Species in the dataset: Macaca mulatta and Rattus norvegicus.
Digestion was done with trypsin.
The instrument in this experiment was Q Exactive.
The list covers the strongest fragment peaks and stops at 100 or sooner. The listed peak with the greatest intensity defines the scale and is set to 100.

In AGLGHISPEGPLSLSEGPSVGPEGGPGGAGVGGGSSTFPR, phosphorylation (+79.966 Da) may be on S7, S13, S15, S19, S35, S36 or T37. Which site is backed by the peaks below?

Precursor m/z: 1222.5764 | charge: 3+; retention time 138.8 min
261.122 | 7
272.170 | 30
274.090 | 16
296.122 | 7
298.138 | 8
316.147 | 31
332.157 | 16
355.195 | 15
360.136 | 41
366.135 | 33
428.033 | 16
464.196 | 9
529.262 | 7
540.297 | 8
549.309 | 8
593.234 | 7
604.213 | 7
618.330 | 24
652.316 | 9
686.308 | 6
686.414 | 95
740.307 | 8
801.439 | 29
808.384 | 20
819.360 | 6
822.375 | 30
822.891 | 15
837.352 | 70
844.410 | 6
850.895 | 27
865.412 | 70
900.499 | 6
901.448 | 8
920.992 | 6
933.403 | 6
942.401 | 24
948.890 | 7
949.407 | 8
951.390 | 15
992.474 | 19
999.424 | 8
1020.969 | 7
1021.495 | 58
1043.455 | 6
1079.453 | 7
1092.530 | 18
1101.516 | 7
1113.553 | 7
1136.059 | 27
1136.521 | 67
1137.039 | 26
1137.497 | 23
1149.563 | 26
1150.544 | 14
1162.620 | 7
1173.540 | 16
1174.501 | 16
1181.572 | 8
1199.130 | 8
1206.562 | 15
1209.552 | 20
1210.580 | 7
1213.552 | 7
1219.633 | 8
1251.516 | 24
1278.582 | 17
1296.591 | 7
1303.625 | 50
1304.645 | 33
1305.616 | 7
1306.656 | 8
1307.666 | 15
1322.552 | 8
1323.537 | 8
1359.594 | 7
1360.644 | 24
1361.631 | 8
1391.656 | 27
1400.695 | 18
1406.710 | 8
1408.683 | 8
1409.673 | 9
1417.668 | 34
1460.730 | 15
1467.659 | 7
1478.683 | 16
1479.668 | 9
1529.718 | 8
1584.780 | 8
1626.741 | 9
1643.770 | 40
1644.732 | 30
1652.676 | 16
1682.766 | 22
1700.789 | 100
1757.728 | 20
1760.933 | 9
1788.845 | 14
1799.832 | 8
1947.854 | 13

The location is S7: AGLGHIS(ph)PEGPLSLSEGPSVGPEGGPGGAGVGGGSSTFPR. What is seen for b9 at 942.401, b10 at 999.424 and b12 at 1209.552 fits S7 and does not fit S13. The modification must be on S7, not on S15, to fit b9 at 942.401, b12 at 1209.552 and b14 at 1409.673. It is S7, and not S19, that fits b9 at 942.401, y23^2+ at 992.474 and b12 at 1209.552.

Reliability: 0.99
Interpreted peaks: y2 272.17 | int(GPLS) 355.20 | b6 549.31 | b7-H3PO4 618.33 | y15^2+ 652.32 | y8 808.38 | y19^2+ 822.38 | b9-H3PO4 844.41 | y20^2+ 850.90 | y9 865.41 | b10-H3PO4 901.45 | b9 942.40 | y23^2+ 992.47 | b10 999.42 | y24^2+ 1020.97 | y11 1021.50 | y12 1092.53 | y13 1149.56 | b26-H3PO4^2+ 1181.57 | y14 1206.56 | b12 1209.55 | b13-H2O 1278.58 | b13 1296.59 | y15 1303.63 | y16 1360.64 | b14-H2O 1391.66 | b14 1409.67 | y17 1417.67 | b15-H2O 1478.68 | b17-H3PO4 1584.78 | y19-NH3 1626.74 | y19 1643.77 | b17 1682.77 | y20 1700.79 | y39-H2O^2+ 1788.85 | y21 1799.83